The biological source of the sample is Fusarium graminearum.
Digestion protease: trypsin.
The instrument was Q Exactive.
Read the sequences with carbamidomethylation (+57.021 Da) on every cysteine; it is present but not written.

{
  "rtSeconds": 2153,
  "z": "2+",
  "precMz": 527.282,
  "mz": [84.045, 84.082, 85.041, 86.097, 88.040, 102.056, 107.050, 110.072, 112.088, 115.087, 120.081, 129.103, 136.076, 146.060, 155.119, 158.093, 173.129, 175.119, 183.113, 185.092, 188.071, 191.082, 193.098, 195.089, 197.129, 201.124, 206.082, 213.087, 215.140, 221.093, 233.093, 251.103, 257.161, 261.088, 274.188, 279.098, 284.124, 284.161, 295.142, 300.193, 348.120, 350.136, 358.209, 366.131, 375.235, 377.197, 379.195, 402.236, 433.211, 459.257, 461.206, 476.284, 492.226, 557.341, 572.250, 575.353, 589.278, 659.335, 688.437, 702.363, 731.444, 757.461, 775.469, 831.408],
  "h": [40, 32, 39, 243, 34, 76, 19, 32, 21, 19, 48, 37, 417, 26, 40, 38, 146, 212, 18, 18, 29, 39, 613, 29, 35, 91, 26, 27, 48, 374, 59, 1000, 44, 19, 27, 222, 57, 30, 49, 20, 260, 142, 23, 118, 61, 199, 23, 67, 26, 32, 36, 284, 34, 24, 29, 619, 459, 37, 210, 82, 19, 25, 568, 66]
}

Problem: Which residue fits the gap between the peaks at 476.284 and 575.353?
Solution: The step is 99.069; valine (V) has residue mass 99.068 and matches it.

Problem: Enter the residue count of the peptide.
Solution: It contains 9 residues.

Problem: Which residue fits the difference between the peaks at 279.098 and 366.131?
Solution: Gap: 87.033 | Match: serine (S) | Residue mass: 87.032

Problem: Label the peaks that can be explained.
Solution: 175.119 y1, 274.188 y2, 375.235 y3, 476.284 y4, 575.353 y5, 688.437 y6, 775.469 y7, 279.098 b2, 366.131 b3, 158.093 y1-17, 257.161 y2-17, 358.209 y3-17, 459.257 y4-17, 557.341 y5-18, 757.461 y7-18, 261.088 b2-18, 348.120 b3-18, 461.206 b4-18, 88.040 a1, 251.103 a2, 173.129 internal SI-28, 183.113 internal SI-18, 201.124 internal SI, 300.193 internal SIV, 86.097 immonium L/I, 112.088 immonium R-17, 136.076 immonium Y

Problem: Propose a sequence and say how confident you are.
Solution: DYSIVTTVR
Confidence: 0.99

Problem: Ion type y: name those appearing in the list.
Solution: y1, y2, y3, y4, y5, y6 and y7.

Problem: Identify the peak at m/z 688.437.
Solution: The annotation at m/z 688.437 is y6, which stands for the last 6 residues (IVTTVR), charge 1+.